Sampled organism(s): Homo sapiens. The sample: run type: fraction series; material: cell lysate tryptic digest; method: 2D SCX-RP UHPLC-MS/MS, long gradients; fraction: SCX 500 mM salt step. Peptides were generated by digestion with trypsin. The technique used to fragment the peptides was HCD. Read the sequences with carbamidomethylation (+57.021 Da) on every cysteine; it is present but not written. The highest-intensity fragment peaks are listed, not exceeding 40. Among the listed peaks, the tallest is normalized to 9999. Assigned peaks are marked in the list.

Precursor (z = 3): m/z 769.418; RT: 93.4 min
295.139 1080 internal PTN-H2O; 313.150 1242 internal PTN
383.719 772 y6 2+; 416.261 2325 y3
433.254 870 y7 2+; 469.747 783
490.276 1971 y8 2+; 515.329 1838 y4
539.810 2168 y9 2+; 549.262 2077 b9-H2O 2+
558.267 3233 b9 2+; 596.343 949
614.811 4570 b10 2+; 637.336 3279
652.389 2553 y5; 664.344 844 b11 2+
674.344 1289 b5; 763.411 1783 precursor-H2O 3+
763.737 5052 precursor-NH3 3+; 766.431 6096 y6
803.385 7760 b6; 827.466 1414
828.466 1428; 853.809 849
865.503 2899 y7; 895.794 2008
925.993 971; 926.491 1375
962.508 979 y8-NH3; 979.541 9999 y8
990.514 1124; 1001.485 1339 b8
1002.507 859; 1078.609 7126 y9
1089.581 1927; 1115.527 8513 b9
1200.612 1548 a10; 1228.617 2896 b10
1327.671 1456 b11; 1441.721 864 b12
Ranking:
#1 RPFCIEPTNIVNVNHVIQR (high)
PTMs: only the fixed ones
Elemental formula: C101H164N32O28S
Calculated monoisotopic mass: 2305.2114 Da
Backbone bonds with an ion: 11 of 18
From protein: Neutral amino acid transporter 9 (SLC38A9, Q8NBW4)
Location: 38-56
Organism: Homo sapiens
Measured neutral mass: 2305.232 Da
Stretches of unproven order: R1-I5, P7-T8, I17-R19